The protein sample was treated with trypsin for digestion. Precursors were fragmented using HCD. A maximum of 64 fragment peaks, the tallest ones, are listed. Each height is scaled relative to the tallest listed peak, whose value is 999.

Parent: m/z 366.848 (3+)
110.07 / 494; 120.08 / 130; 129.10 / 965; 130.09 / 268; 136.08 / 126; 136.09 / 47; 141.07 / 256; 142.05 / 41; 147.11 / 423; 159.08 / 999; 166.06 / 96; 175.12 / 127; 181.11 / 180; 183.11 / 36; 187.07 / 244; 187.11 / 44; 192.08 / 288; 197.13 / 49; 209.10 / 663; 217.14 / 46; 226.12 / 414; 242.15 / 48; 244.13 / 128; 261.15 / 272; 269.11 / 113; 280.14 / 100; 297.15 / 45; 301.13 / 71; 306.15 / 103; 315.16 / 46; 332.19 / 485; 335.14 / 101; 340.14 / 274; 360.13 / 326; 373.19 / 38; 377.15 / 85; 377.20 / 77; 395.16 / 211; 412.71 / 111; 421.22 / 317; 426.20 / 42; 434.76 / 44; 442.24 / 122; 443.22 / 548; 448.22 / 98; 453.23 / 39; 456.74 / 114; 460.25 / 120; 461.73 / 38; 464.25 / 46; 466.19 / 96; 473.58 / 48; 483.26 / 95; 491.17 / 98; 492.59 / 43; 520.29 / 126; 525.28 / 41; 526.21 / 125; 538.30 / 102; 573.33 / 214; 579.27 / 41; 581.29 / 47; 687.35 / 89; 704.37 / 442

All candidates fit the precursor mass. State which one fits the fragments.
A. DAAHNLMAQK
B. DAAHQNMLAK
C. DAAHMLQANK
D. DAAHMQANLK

The answer is C. b and y ions that find a matching peak: 6 for A, 6 for B, 11 for C and 8 for D.

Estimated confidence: 99%
Ion assignments:
  110.07 Imm-H
  129.10 y1-H2O
  130.09 y1-NH3
  147.11 y1
  159.08 a2
  181.11 internal AH-CO
  187.07 b2
  209.10 internal AH
  242.15 internal LQ
  244.13 y2-NH3
  261.15 y2
  269.11 internal HM
  280.14 internal AAH
  315.16 y3-NH3
  332.19 y3
  340.14 internal AHM
  373.19 internal MLQ
  377.15 b4-H2O
  395.16 b4
  412.71 y7-NH3++
  421.22 y7++
  442.24 y4-H2O
  443.22 y4-NH3
  448.22 y8-NH3++
  453.23 internal AHML
  456.74 y8++
  460.25 y4
  526.21 b5
  573.33 y5
  687.35 y6-NH3
  704.37 y6